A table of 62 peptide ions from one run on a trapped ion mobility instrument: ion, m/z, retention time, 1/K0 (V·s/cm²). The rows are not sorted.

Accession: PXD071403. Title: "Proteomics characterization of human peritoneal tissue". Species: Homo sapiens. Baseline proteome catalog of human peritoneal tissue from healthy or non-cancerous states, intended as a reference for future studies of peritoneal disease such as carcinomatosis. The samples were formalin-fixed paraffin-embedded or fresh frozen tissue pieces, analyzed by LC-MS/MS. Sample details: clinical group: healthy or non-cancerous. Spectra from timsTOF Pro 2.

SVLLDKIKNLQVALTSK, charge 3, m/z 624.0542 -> 1/K0 0.829, RT 31.5 min
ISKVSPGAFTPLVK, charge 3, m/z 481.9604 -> 1/K0 0.759, RT 19.0 min
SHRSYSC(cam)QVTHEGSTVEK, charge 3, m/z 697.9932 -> 1/K0 0.850, RT 4.7 min
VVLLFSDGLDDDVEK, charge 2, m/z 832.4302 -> 1/K0 1.026, RT 32.3 min
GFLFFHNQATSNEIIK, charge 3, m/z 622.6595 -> 1/K0 0.830, RT 27.5 min
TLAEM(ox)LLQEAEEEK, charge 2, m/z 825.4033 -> 1/K0 1.031, RT 31.9 min
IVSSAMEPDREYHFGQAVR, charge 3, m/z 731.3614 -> 1/K0 0.944, RT 15.5 min
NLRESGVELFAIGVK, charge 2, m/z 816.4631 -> 1/K0 1.029, RT 26.9 min
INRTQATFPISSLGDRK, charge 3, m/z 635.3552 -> 1/K0 0.919, RT 14.9 min
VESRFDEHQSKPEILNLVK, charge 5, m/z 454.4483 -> 1/K0 0.788, RT 18.4 min
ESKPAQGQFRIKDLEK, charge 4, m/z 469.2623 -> 1/K0 0.757, RT 10.2 min
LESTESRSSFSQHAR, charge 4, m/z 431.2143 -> 1/K0 0.748, RT 5.0 min
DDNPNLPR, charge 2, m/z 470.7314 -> 1/K0 0.776, RT 7.8 min
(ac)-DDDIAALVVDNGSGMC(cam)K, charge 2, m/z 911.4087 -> 1/K0 1.137, RT 33.9 min
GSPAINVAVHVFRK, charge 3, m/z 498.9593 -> 1/K0 0.770, RT 17.2 min
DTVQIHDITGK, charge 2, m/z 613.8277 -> 1/K0 0.887, RT 12.1 min
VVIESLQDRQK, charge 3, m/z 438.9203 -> 1/K0 0.711, RT 9.8 min
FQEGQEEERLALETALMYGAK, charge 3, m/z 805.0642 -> 1/K0 0.920, RT 31.1 min
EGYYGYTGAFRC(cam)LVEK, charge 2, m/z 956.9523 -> 1/K0 1.151, RT 26.1 min
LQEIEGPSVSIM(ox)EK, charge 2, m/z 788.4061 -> 1/K0 1.012, RT 18.0 min
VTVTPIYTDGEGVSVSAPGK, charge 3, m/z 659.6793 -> 1/K0 0.905, RT 22.5 min
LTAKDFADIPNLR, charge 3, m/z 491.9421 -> 1/K0 0.768, RT 23.5 min
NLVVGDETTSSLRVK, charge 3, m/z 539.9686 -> 1/K0 0.847, RT 15.8 min
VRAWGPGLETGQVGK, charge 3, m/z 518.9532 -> 1/K0 0.759, RT 14.4 min
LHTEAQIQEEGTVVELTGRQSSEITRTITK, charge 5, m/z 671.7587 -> 1/K0 0.880, RT 23.8 min
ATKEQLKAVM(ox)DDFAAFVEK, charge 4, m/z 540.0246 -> 1/K0 0.781, RT 28.5 min
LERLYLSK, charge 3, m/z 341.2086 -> 1/K0 0.696, RT 10.8 min
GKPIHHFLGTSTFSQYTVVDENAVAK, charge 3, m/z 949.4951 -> 1/K0 1.014, RT 20.4 min
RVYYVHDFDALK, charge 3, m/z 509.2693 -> 1/K0 0.817, RT 15.9 min
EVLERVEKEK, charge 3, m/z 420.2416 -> 1/K0 0.699, RT 5.9 min
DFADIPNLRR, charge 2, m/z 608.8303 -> 1/K0 0.892, RT 19.6 min
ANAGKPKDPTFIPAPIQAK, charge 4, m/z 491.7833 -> 1/K0 0.832, RT 14.5 min
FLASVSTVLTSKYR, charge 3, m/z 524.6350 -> 1/K0 0.801, RT 24.0 min
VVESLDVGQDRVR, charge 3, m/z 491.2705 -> 1/K0 0.810, RT 12.3 min
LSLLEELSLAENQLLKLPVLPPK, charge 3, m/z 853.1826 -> 1/K0 0.948, RT 41.9 min
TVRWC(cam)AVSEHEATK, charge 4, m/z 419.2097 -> 1/K0 0.729, RT 8.4 min
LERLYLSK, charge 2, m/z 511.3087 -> 1/K0 0.837, RT 10.8 min
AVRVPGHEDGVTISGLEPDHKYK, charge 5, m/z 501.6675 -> 1/K0 0.798, RT 13.9 min
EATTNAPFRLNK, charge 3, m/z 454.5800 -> 1/K0 0.747, RT 11.2 min
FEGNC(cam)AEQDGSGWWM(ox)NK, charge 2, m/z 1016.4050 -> 1/K0 1.103, RT 19.9 min
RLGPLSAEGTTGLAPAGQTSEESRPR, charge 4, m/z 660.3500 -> 1/K0 0.938, RT 14.4 min
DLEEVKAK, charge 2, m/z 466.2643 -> 1/K0 0.802, RT 5.2 min
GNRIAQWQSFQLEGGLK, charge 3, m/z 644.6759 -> 1/K0 0.804, RT 25.3 min
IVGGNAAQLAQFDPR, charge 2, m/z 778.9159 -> 1/K0 1.007, RT 22.2 min
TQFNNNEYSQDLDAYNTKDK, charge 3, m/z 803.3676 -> 1/K0 1.003, RT 16.0 min
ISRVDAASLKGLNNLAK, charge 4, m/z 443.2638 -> 1/K0 0.783, RT 17.2 min
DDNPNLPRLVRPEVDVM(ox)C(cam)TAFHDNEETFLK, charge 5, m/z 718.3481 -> 1/K0 0.984, RT 28.7 min
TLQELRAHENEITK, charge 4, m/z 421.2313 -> 1/K0 0.729, RT 10.0 min
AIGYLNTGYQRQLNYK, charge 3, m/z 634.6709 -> 1/K0 0.901, RT 17.9 min
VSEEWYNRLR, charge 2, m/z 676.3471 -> 1/K0 0.969, RT 16.0 min
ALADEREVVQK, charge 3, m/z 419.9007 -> 1/K0 0.720, RT 7.6 min
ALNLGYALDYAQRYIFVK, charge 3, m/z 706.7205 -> 1/K0 0.903, RT 38.5 min
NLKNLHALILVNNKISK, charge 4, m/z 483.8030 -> 1/K0 0.835, RT 17.2 min
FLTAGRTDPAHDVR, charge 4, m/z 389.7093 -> 1/K0 0.756, RT 8.7 min
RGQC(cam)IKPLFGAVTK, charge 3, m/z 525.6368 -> 1/K0 0.816, RT 12.9 min
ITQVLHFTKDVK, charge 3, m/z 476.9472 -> 1/K0 0.753, RT 12.2 min
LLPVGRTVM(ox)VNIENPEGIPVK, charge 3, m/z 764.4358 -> 1/K0 0.973, RT 26.7 min
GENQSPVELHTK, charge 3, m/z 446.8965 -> 1/K0 0.745, RT 6.9 min
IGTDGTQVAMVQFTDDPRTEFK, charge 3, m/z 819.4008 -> 1/K0 0.942, RT 27.1 min
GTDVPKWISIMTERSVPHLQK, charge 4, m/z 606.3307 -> 1/K0 0.820, RT 29.6 min
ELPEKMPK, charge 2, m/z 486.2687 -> 1/K0 0.778, RT 7.2 min
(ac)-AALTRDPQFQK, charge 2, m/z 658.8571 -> 1/K0 0.948, RT 15.3 min